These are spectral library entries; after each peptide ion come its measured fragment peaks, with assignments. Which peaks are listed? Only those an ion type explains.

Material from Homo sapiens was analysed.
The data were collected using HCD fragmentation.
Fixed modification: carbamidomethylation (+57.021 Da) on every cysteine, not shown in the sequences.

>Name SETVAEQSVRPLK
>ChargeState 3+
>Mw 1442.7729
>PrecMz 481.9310
         m/e    INTENSITY          Ion
    129.1024           11       y1-H2O
    130.0865           10       y1-NH3
    147.1128           16           y1
    173.1285           44 TV-CO internal
    183.1131           10 TV-H2O internal
    189.0869          100           a2
    199.0710            8       b2-H2O
    201.0871           13  AE internal
    201.1233           26  TV internal
    217.0819           93           b2
    272.1611            8 TVA internal
    300.1190           24       b3-H2O
    318.1292           19           b3
    329.1451            6 AEQ internal
    357.2495           18           y3
    399.1879           10       b4-H2O
    478.7800            6        y8 2+
    513.3503           17           y4
    514.2974           44        y9 2+
    563.8323           21       y10 2+
    612.4181           10           y5
    614.3561           65       y11 2+
    699.4498           27           y6
    827.5117           19           y7
    956.5480            9           y8
   1027.5898           21           y9
Conf.: 0.99

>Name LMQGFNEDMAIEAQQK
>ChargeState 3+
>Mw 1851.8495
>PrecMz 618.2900
         m/e    INTENSITY          Ion
    120.0814            8       imm(F)
    129.1028            7       y1-H2O
    147.1131            7           y1
    157.1342           12 AI-CO internal
    185.1290            5  AI internal
    200.1035            5  AQ internal
    215.1399            6 IE-CO internal
    217.1377           20           a2
    243.1346            9  IE internal
    244.0933            9  NE internal
    245.1323            8           b2
    257.1624           11       y2-H2O
    258.1453           18       y2-NH3
    275.1719           16           y2
    328.1624            6 AQQ internal
    358.7015            8        y6 2+
    359.1209           15 NED internal
    373.1917            8           b3
    385.2198           12       y3-H2O
    386.2036           16       y3-NH3
    403.2314            8           y3
    474.2688           54           y4
    549.2878            6           a5
    577.2827           10           b5
    585.3012           17       y5-H2O
    603.3120          100           y5
    716.3958           75           y6
    787.4342           56           y7
    918.4744            9           y8
    935.3948           41           b8
   1033.5015            9           y9
   1066.4358            7           b9
   1137.4709            8          b10
Conf.: 0.99

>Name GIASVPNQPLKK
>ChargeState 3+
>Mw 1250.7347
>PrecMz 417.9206
         m/e    INTENSITY          Ion
    187.1078            1  SV internal
    212.1031            6  PN internal
    242.1509            2           b3
    275.2079            5           y2
    339.2392            8 PLK internal
    340.1613           10 PNQ internal
    404.2384            5    y7-NH3 2+
    412.7529           76        y7 2+
    462.2868           10        y8 2+
    485.3441           23           y4
    505.8035            3        y9 2+
    532.3157            2   y10-H2O 2+
    541.3234           14       y10 2+
    550.3000            6 PNQPL internal
    596.3738            5       y5-NH3
    613.4038            2           y5
    678.3928            6 PNQPLK internal
    710.4203            2       y6-NH3
    727.4461           12           y6
    807.4764            4       y7-NH3
    824.4973          100           y7
Conf.: 0.99

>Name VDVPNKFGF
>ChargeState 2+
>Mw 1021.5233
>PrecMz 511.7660
         m/e    INTENSITY          Ion
    120.0805           29       imm(F)
    166.0856           16           y1
    184.1073            6 PN-CO internal
    187.1070           44           a2
    212.1021           41  PN internal
    215.1017           98           b2
    223.1067            9           y2
    243.1444           14  NK internal
    314.1700            6           b3
    340.1965           49 PNK internal
    346.6723            6    y6-NH3 2+
    355.1850           59        y6 2+
    390.2105            7 NKF internal
    487.2645           62 PNKF internal
    498.2683           31           y4
    544.2859           14 PNKFG internal
    612.3111           26           y5
    692.3387           14       y6-NH3
    709.3632          100           y6
    808.4310            8           y7
Conf.: 0.99